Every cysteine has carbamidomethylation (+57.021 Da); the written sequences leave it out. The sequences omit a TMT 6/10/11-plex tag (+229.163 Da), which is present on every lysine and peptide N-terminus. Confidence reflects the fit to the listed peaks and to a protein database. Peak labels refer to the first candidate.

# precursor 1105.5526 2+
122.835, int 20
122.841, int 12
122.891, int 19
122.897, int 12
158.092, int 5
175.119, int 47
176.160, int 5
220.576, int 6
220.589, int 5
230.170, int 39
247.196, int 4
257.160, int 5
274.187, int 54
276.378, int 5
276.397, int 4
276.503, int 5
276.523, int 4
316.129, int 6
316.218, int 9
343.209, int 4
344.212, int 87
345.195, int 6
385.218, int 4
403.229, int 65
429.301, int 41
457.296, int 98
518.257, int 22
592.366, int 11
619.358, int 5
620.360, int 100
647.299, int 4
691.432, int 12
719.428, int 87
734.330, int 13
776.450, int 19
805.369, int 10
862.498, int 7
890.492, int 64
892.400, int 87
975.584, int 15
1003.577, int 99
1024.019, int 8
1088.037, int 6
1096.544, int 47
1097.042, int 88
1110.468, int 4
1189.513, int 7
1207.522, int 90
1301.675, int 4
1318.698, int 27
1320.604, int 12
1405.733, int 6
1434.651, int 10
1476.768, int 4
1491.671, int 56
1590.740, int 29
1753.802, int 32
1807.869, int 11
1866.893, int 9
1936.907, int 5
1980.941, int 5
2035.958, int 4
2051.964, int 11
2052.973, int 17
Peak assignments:
175.12: y1
274.19: y2
403.23: y3
518.26: y4
647.30: y5
734.33: y6
805.37: y7
892.40: y8
1110.47: y9
1207.52: y10
1320.60: y11
1434.65: y12
1491.67: y13
1590.74: y14
1753.80: y15
1866.89: y16
344.21: b1
457.30: b2
620.36: b3
719.43: b4
776.45: b5
890.49: b6
1003.58: b7
1318.70: b9
1405.73: b10
1476.77: b11
1807.87: b14
1936.91: b15
158.09: y1-NH3
257.16: y2-NH3
385.22: y3-H2O
1189.51: y10-H2O
1301.68: b9-NH3
316.22: a1
429.30: a2
592.37: a3
691.43: a4
862.50: a6
975.58: a7
1096.54: prec-H2O 2+
1097.04: prec-NH3 2+
316.13: int. PW[+31.9898]
230.17: cleaved tag
Assignment: NIYVGNLPW[+31.9898]SASEDEVR - 90%
Modifications: dioxidation on W9
Share of listed intensity explained: 90%
Bonds covered: 16 of 16
Measured neutral mass: 2209.091 Da
Order not fixed by the main ion series: none

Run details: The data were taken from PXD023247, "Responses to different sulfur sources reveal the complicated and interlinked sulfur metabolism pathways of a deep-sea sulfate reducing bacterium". The sample was prepared from Oceanidesulfovibrio marinus. The sample: run type: fraction series; strain: CS1; material: cells. Protein cleavage by trypsin. Run on Q Exactive Plus, fragmented with HCD.